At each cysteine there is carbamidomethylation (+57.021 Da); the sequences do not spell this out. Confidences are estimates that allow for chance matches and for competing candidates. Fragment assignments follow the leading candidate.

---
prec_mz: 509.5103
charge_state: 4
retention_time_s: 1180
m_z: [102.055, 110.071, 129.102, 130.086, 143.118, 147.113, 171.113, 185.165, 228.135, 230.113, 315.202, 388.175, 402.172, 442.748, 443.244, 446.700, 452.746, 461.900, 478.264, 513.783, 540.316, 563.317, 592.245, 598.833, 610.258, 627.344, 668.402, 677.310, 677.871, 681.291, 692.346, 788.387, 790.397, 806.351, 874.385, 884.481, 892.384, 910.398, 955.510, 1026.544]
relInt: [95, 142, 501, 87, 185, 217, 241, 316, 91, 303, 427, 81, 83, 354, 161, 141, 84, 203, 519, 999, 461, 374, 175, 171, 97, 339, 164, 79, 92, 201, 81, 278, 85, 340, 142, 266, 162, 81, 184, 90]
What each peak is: 102.055 [a1], 110.071 [H immonium], 129.102 [y1-H2O], 130.086 [y1-NH3], 143.118 [internal-AV-CO], 147.113 [y1], 171.113 [internal-AV], 228.135 [internal-GAV], 230.113 [internal-GAT], 315.202 [y3], 442.748 [y8 2+], 446.700 [b10-H2O 2+], 478.264 [y9 2+], 513.783 [y10 2+], 540.316 [y5], 563.317 [y11 2+], 592.245 [b6-H2O], 598.833 [y12 2+], 610.258 [b6], 627.344 [y13 2+], 668.402 [y6], 677.871 [y14 2+], 681.291 [b7], 884.481 [y8], 892.384 [b10-H2O], 910.398 [b10], 955.510 [y9], 1026.544 [y10]
Candidates, best first:
- ETHGQGATGAVAASEKPQPAK, probability 99%
Molecular formula: C85H139N27O31
Bond coverage: 12 of 20
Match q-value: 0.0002
From protein: Putative Superkiller viralicidic activity 2 family 2 (BN1205_034540, B9QGC5)
Measured neutral mass: 2034.012 Da
Order not fixed by the main ion series: E1-G6, S14-E15, P17-Q18, P19-A20

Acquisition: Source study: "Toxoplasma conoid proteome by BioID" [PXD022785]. In terms of species, the sample is from Toxoplasma gondii RH. Recorded for this sample: strain: RH Δku80 TATi; material: tachyzoites; treatment: biotin; dose: 150 µM; time: 24 h; medium: ED1 medium in human foreskin fibroblasts; extract: streptavidin pulldown. The protease here was trypsin. Source instrument: Q Exactive.